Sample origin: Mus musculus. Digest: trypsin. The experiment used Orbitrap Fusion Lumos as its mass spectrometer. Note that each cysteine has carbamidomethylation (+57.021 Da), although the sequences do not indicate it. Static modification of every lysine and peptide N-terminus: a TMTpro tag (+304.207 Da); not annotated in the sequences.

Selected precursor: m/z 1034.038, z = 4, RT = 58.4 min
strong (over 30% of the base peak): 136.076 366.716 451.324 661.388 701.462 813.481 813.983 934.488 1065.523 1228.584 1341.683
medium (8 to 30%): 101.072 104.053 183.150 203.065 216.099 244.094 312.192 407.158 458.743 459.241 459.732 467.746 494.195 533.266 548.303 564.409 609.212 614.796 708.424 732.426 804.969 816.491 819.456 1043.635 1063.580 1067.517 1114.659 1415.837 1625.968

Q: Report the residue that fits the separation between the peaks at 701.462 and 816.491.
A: A difference of 115.029 is observed; it matches aspartate (D), residue mass 115.027.

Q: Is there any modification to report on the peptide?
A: None.

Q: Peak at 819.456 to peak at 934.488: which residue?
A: Here the gap is 115.032, a match for aspartate (D) with its residue mass of 115.027.

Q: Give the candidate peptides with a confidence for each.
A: ENLASDMYLISQMDSDQYVPITTVANLDHIK (0.99)

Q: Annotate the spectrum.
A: 451.32 (y1); 564.41 (y2); 701.46 (y3); 816.49 (y4); 1043.64 (y6); 1114.66 (y7); 1415.84 (y10); 708.42 (y10++); 1625.97 (y12); 813.48 (y12++); 548.30 (b2); 661.39 (b3); 732.43 (b4); 819.46 (b5); 934.49 (b6); 1065.52 (b7); 1228.58 (b8); 1341.68 (b9); 804.97 (y12-NH3++); 203.07 (int. SD); 216.10 (int. SQ); 244.09 (int. DQ); 312.19 (int. PIT); 407.16 (int. DQY); 494.20 (int. SDQY); 101.07 (Imm-Q); 104.05 (Imm-M); 136.08 (Imm-Y); 813.98 (y12++ isotope)

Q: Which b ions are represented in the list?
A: b2, b3, b4, b5, b6, b7, b8 and b9.

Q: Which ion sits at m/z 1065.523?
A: The peak at m/z 1065.523 is b7: the first 7 residues (ENLASDM), charge 1+.